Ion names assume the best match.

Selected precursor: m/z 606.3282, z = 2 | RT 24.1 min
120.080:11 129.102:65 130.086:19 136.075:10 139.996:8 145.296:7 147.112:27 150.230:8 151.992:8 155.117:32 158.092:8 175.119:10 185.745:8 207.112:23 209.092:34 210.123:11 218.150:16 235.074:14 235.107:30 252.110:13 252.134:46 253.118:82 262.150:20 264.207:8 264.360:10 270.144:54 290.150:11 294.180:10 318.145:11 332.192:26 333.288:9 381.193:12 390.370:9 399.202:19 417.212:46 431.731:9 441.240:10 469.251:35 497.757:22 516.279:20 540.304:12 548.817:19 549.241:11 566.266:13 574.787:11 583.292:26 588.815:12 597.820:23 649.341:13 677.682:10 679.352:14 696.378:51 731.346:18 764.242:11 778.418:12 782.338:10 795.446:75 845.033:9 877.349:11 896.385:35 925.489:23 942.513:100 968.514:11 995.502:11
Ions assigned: 147.112 y1 +K; 218.150 y2 +A; 332.192 y3 +N; 469.251 y4 +H; 583.292 y5 +N; 696.378 y6 +L; 795.446 y7 +V; 942.513 y8 +F; 270.144 b2 +(+26)-DK; 417.212 b3 +F; 516.279 b4 +V; 497.757 b8^2+; 129.102 y1-18; 130.086 y1-17; 566.266 y5-17; 679.352 y6-17; 778.418 y7-17; 925.489 y8-17; 252.134 b2-18; 253.118 b2-17; 399.202 b3-18; 431.731 b7-18^2+; 597.820 parent-17^2+; 252.110 int(NH); 120.080 imm F
First choice: (+26)-DKFVLNHNAK
Estimated confidence: 85%
Modifications: an acetaldehyde adduct on the N-terminus
Calculated monoisotopic mass: 1210.6459 Da
Mass error: -3.3 ppm
Explained intensity: 62%
Bonds covered: 8 of 9
Protein: Metallophosphoesterase (Fjoh_4929, A5FA43)
Organism: Flavobacterium johnsoniae
Precursor neutral mass: 1210.642 Da

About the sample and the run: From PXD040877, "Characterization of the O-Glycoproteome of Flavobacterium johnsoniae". Species: Flavobacterium johnsoniae UW101. Experimental condition: strain: UW101; extract: SDS-PAGE gel bands, trypsin digest. Protease: trypsin. Recorded on Orbitrap Fusion Lumos.